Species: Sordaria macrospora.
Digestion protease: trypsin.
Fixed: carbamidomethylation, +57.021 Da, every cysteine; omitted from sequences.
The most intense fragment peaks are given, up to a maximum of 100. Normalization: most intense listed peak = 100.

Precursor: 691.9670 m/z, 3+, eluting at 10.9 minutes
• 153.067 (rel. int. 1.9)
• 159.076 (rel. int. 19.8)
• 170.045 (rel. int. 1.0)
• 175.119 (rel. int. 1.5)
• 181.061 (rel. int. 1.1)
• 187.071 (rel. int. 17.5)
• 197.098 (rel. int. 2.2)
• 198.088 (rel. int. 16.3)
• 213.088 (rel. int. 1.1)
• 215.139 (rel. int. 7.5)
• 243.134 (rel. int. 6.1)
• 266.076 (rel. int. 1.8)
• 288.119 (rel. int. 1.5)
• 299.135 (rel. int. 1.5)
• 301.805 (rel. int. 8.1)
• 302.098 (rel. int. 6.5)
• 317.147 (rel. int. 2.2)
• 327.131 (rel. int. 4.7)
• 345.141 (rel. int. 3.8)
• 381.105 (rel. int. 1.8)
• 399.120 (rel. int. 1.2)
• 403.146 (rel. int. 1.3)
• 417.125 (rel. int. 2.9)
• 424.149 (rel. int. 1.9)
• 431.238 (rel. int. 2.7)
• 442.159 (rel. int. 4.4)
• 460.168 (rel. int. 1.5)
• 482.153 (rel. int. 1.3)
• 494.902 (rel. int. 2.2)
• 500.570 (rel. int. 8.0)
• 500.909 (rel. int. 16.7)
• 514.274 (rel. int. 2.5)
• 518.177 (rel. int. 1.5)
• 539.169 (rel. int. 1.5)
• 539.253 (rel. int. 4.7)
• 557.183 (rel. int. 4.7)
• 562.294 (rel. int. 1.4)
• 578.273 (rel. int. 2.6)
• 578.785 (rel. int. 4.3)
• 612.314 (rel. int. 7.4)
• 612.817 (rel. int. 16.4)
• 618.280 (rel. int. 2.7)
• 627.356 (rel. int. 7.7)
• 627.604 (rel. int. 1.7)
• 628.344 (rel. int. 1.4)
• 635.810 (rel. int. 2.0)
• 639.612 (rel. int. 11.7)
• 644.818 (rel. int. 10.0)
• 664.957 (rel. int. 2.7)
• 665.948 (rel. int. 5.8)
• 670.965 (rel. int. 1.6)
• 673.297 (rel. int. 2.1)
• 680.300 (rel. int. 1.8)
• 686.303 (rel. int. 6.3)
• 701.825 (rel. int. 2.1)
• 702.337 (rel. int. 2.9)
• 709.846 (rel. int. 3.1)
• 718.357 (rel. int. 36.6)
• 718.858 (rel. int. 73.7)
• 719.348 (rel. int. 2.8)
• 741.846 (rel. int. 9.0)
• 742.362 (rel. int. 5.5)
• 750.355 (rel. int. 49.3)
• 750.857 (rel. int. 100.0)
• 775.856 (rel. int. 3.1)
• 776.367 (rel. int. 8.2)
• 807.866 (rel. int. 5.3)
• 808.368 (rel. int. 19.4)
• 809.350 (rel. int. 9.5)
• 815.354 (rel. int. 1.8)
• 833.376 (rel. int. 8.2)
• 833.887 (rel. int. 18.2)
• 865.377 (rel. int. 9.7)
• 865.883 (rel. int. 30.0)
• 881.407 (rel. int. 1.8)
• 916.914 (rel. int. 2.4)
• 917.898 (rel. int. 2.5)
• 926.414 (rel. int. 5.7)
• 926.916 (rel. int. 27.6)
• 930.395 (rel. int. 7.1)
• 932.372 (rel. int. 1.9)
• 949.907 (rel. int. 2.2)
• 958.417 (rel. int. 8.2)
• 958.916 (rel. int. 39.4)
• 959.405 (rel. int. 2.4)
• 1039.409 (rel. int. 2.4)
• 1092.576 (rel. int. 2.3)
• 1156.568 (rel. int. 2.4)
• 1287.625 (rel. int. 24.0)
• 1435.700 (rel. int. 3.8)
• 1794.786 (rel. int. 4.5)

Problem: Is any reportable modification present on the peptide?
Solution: Yes, it is modified: oxidation on M15.

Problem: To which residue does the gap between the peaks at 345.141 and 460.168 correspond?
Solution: It works out to 115.027, which fits aspartate (D) (residue mass 115.027).

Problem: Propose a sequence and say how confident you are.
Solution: GTGEDDPDTSRHDIM[Oxidation]AQGR
Chance of being right: 0.99

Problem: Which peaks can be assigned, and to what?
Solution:
m/z 159.076: b2
m/z 175.119: y1
m/z 198.088: b3-H2O
m/z 288.119: internal-TGE
m/z 302.098: internal-GED
m/z 317.147: a4
m/z 327.131: b4-H2O
m/z 345.141: b4
m/z 403.146: internal-TGED
m/z 417.125: internal-GEDD
m/z 431.238: y4
m/z 442.159: b5-H2O
m/z 460.168: b5
m/z 514.274: y5-CH4SO
m/z 557.183: b6-H2O
m/z 578.273: y5
m/z 627.356: y6-CH4SO
m/z 701.825: y12++
m/z 718.357: y13-CH4SO++
m/z 741.846: y13-NH3++
m/z 750.355: y13++
m/z 807.866: y14++
m/z 865.377: y15++
m/z 926.414: y8-NH3
m/z 949.907: y17-NH3++
m/z 958.417: y17++
m/z 1287.625: y11
m/z 1435.700: y13-CH4SO

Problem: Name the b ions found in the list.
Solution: b2, b4 and b5.

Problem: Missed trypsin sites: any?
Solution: n = 1; after R11.

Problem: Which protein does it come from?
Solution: UDP-N-acetylglucosamine diphosphorylase (SMACR_12608, A0A8S9A7S6), residues 424 to 442.